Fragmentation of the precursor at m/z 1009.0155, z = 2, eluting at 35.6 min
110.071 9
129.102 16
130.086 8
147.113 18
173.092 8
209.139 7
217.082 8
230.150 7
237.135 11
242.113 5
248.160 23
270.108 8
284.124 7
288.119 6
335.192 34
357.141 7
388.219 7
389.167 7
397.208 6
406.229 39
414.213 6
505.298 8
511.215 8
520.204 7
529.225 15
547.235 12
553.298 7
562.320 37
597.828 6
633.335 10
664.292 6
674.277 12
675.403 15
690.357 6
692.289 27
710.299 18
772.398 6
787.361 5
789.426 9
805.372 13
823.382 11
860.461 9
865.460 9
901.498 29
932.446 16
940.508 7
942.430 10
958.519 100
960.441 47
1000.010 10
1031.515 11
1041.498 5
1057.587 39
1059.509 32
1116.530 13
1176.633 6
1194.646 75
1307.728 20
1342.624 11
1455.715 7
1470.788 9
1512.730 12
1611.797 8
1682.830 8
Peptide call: ATDTGTYIHVGPEIGVASTK (near certain, 99%)
PTMs: none
Theoretical neutral mass: 2016.0164 Da
Mass error: +0.0 ppm
Intensity explained: 90%
Backbone bonds with an ion: 16 of 19
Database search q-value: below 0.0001
Source protein: Glutamine--fructose-6-phosphate aminotransferase [isomerizing] (glmS, A0A1P8JKJ2)
Residues: 390-409
Organism: Prevotella intermedia
Order not fixed by the main ion series: A1-T2, G5-T6, P12-E13
Labelled peaks: imm H (110.07) | y1-18 (129.10) | y1-17 (130.09) | y1 (147.11) | b2 (173.09) | int. HV-28 (209.14) | int. TD (217.08) | y2-18 (230.15) | int. HV (237.14) | y2 (248.16) | b3-18 (270.11) | int. GPE (284.12) | b3 (288.12) | y3 (335.19) | y4-18 (388.22) | b4 (389.17) | int. GPEI (397.21) | y4 (406.23) | int. YIH (414.21) | y5 (505.30) | b6-18 (529.23) | b6 (547.24) | y6 (562.32) | y12(2+) (597.83) | y7 (675.40) | b7-18 (692.29) | b7 (710.30) | b8-18 (805.37) | b8 (823.38) | y17(2+) (865.46) | y9 (901.50) | a9 (932.45) | y10-18 (940.51) | b9-18 (942.43) | y10 (958.52) | b9 (960.44) | precursor-18(2+) (1000.01) | a10 (1031.52) | b10-18 (1041.50) | y11 (1057.59) | b10 (1059.51) | b11 (1116.53) | y12-18 (1176.63) | y12 (1194.65) | y13 (1307.73) | b13 (1342.62) | b14 (1455.72) | y14 (1470.79) | b15 (1512.73) | b16 (1611.80) | b17 (1682.83)

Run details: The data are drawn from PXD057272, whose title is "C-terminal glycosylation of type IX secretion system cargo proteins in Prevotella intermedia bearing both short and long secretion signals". Sample: Prevotella intermedia ATCC 25611 = DSM 20706. Sample details: strain: ATCC 25611; medium: brain-heart infusion and tryptic soy broth with hemin, vitamin K and cysteine; time: 24 h growth. Protease: trypsin. The mass spectrometer used for acquisition was Orbitrap Fusion Lumos.